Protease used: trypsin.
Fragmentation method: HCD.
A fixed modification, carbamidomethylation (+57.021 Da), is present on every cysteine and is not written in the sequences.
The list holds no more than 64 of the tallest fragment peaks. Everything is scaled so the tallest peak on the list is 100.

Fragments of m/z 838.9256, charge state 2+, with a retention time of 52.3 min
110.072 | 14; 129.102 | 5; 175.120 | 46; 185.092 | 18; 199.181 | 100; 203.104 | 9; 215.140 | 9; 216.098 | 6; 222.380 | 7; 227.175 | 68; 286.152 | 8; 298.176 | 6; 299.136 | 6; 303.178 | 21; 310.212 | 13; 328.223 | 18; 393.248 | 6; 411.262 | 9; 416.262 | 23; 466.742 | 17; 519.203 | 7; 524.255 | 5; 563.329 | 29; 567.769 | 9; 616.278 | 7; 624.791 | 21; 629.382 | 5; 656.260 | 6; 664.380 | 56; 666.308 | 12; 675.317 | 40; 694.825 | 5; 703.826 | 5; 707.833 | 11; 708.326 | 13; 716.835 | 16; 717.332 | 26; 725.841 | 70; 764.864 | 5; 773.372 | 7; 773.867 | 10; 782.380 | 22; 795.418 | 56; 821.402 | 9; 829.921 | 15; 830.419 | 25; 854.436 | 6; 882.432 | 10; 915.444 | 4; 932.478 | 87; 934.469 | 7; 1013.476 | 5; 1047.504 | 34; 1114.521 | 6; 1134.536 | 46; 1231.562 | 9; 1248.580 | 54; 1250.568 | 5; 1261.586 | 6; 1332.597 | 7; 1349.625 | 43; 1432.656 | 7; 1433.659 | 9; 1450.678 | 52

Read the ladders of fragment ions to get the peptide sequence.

Charge 2+ and m/z 838.9256 put the neutral mass of the precursor at 1675.837 Da.

y ladder (C-terminus first), start = water + proton (19.018):
y1 175.120: +156.102 = R
y2 303.178: +128.058 = Q
y3 416.262: +113.084 = L/I
y4 563.329: +147.067 = F
y5 664.380: +101.051 = T
y6 795.418: +131.038 = M
y7 932.478: +137.060 = H
y8 1047.504: +115.026 = D
y9 1134.536: +87.032 = S
y10 1248.580: +114.044 = N
y11 1349.625: +101.045 = T
y12 1450.678: +101.053 = T
Going from the last y ion to the whole peptide (MH+): 226.17 = tentatively L/I + L/I

b series read N-terminus first; origin at a proton (1.007):
b2 227.175: +226.168 = tentatively L/I + L/I
b3 328.223: +101.048 = T
b? 882.432: +554.209 = an open gap
b? 1013.476: +131.044 = M
b? 1114.521: +101.045 = T
b? 1261.586: +147.065 = F
From the final b ion to the full peptide (MH+, water subtracted): 397.25 = an open gap

That gives [gap 226.168]TTNSDHMTFLQR; these steps do not settle the rest. I and L are not distinguished.

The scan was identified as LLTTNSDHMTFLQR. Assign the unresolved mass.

LL weighs 226.168, for the gap of 226.168.
The whole peptide comes to 1675.835 Da, against 1675.837 measured.

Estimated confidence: 99%
Ion assignments: 175.12: y1, 303.18: y2, 416.26: y3, 563.33: y4, 664.38: y5, 795.42: y6, 932.48: y7, 466.74: y7^2+, 1047.50: y8, 524.26: y8^2+, 1134.54: y9, 567.77: y9^2+, 1248.58: y10, 624.79: y10^2+, 1349.63: y11, 675.32: y11^2+, 1450.68: y12, 725.84: y12^2+, 782.38: y13^2+, 227.18: b2, 328.22: b3, 882.43: b8, 1013.48: b9, 1114.52: b10, 1261.59: b11, 286.15: y2-17, 915.44: y7-17, 1231.56: y10-17, 616.28: y10-17^2+, 1332.60: y11-17, 666.31: y11-18^2+, 1432.66: y12-18, 1433.66: y12-17, 716.84: y12-18^2+, 717.33: y12-17^2+, 773.37: y13-18^2+, 773.87: y13-17^2+, 310.21: b3-18, 411.26: b4-18, 199.18: a2, 854.44: a8, 829.92: p-18^2+, 830.42: p-17^2+, 185.09: int(TT-18), 203.10: int(TT), 215.14: int(LT), 216.10: int(TN), 110.07: imm H